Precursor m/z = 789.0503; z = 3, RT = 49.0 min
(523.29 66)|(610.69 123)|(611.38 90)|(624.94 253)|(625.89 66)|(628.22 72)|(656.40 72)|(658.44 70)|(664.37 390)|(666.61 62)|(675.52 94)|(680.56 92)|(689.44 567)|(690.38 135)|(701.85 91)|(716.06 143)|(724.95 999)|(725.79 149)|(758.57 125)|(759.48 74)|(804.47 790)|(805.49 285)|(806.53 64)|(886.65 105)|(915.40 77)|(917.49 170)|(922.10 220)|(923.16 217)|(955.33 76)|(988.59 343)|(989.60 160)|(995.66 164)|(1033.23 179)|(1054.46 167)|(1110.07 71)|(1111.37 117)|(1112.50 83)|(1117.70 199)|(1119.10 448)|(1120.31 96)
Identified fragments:
| m/z | ion |
|---|---|
| 523.29 | y4 |
| 624.94 | b11++ |
| 628.22 | y11++ |
| 656.40 | y12++ |
| 664.37 | b6 |
| 689.44 | b12++ |
| 724.95 | b13++ |
| 804.47 | y7 |
| 805.49 | y7 iso1 |
| 886.65 | b16++ |
| 917.49 | y8 |
| 922.10 | b17++ |
| 955.33 | b8 |
| 988.59 | y9 |
| 989.60 | y9 iso1 |
| 995.66 | b18++ |
| 1033.23 | y18++ |
| 1054.46 | b9 |
| 1111.37 | b10 |
| 1112.50 | b10 iso1 |
| 1117.70 | y10 |
| 1119.10 | y20++ |
Plausible peptides:
1. KGDTFS[Formyl]C[Carbamidomethyl]MVGHEALPLAFTQK, 60%
2. KGDT[Formyl]FSC[Carbamidomethyl]MVGHEALPLAFTQK, 25%
The doubt is over which residue is modified.
Protein: Immunoglobulin heavy constant alpha 1 (IGHA1, P01876); Location: 307-327; Observed mass: 2364.129 Da

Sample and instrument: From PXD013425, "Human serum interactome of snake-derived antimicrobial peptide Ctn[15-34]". Organism(s): Homo sapiens. Cleavage enzyme: trypsin. Peptides were fragmented with CID and the spectra were recorded on LTQ Orbitrap Velos. MS2 resolution: low (0.5 m/z tolerance).